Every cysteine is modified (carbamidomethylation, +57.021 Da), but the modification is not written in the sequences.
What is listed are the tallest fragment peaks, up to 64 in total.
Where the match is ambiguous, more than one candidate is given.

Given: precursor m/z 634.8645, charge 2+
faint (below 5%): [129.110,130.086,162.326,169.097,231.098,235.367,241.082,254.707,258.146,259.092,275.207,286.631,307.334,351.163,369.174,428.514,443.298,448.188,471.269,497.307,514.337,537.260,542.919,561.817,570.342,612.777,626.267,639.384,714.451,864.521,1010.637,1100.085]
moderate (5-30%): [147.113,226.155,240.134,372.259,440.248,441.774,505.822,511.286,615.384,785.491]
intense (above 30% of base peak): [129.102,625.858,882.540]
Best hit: EEKPAVTAAPKK - confident
Formula: C56H97N15O18 | Theoretical neutral mass: 1267.7136 Da | From protein: Alpha-crystallin B chain (CRYAB, P02510) | Measured neutral mass: 1267.714 Da
Matched peaks:
  129.102 y1-H2O
  130.086 y1-NH3
  147.113 y1
  169.097 internal PA
  226.155 internal KP
  231.098 a2
  240.134 internal AAP
  241.082 b2-H2O
  258.146 internal EK
  259.092 b2
  275.207 y2
  369.174 b3-H2O
  372.259 y3
  440.248 internal PAVTA
  441.774 y9++
  443.298 y4
  497.307 y5-NH3
  505.822 y10++
  511.286 internal PAVTAA
  514.337 y5
  561.817 b11++
  570.342 y11++
  615.384 y6
  625.858 precursor-H2O++
  714.451 y7
  785.491 y8
  864.521 y9-H2O
  882.540 y9
  1010.637 y10

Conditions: The material is from Bos taurus. Experimental condition: material: lens cortex (laser capture microdissected). The sample was digested using trypsin. Instrument and fragmentation method: Q Exactive Plus, HCD.